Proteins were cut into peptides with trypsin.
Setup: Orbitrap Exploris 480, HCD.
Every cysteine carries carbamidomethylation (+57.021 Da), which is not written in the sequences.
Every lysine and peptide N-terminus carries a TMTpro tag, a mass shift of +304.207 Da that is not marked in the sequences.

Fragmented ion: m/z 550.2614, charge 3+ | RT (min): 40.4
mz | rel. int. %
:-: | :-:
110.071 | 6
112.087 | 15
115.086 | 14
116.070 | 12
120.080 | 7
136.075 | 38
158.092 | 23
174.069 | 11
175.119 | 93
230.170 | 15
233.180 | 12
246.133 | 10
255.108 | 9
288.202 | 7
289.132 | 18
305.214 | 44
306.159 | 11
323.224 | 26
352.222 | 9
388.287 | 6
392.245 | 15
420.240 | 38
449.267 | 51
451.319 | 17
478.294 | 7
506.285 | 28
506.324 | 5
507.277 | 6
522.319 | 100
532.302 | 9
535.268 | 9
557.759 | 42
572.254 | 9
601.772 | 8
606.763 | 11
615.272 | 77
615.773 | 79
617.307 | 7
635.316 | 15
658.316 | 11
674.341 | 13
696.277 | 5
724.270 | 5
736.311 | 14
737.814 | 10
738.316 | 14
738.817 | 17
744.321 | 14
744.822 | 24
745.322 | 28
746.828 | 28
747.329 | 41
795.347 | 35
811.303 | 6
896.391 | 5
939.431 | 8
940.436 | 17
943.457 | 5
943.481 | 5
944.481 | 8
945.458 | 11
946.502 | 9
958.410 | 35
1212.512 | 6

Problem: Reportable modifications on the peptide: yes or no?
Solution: No modifications to list.

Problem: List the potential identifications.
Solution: DDRYCESIMR (0.99)

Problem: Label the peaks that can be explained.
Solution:
| m/z | ion |
|---|---|
| 175.119 | y1 |
| 306.159 | y2 |
| 635.316 | y5 |
| 795.347 | y6 |
| 958.410 | y7 |
| 557.759 | y8^2 |
| 615.272 | y9^2 |
| 420.240 | b1 |
| 535.268 | b2 |
| 572.254 | b6^2 |
| 615.773 | b7^2 |
| 158.092 | y1-NH3 |
| 289.132 | y2-NH3 |
| 617.307 | y5-H2O |
| 674.341 | b3-NH3 |
| 606.763 | b7-H2O^2 |
| 392.245 | a1 |
| 507.277 | a2 |
| 112.087 | immonium R-NH3 |
| 136.075 | immonium Y |
| 305.214 | cleaved tag |

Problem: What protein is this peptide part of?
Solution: Angiogenin (ANG, P03950), residues 46 to 55.